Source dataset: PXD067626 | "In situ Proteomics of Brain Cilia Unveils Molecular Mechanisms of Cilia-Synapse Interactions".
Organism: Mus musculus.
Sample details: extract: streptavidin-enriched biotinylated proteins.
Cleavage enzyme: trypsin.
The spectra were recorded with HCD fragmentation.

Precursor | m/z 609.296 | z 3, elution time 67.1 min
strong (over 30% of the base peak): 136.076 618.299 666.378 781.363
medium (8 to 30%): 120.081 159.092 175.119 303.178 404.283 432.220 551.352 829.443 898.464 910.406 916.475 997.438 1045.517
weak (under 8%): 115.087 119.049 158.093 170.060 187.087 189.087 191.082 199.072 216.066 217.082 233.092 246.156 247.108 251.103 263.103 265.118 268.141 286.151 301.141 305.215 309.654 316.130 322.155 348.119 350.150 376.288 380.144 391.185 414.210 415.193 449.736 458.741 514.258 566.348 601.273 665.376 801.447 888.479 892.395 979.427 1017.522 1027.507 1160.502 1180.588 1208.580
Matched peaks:
- y1, 175.119
- y2, 246.156
- y3, 303.178
- y4, 432.220
- y5, 618.299
- y5 2+, 309.654
- y6, 781.363
- y6 2+, 391.185
- y7, 910.406
- y8, 997.438
- y9, 1160.502
- b1, 404.283
- b2, 551.352
- b3, 666.378
- b4, 829.443
- b5, 916.475
- b6, 1045.517
- b7, 1208.580
- y1-NH3, 158.093
- y3-NH3, 286.151
- y4-H2O, 414.210
- y4-NH3, 415.193
- y5-NH3, 601.273
- y5-NH3 2+, 301.141
- y7-H2O, 892.395
- y8-H2O, 979.427
- b5-H2O, 898.464
- b6-H2O, 1027.507
- a1, 376.288
- a4, 801.447
- a5, 888.479
- a6, 1017.522
- a7, 1180.588
- int(SE-CO), 189.087
- int(SE-H2O), 199.072
- int(SE), 217.082
- int(YS-H2O), 233.092
- int(YS), 251.103
- int(FD), 263.103
- int(WE), 316.130
- int(YW-CO), 322.155
- int(YW), 350.150
- int(YSE), 380.144
- immonium F, 120.081
- immonium Y, 136.076
- immonium W, 159.092
- intact tag, 305.215
Candidate peptides:
* [TMTpro]-VFDYSEYWEGAR (99%)
Mods: a TMTpro tag on the N-terminus
Chemical formula: C79[13C]7H117N17[15N]2O25
Explained intensity: 95%
Residues the ladder does not order: none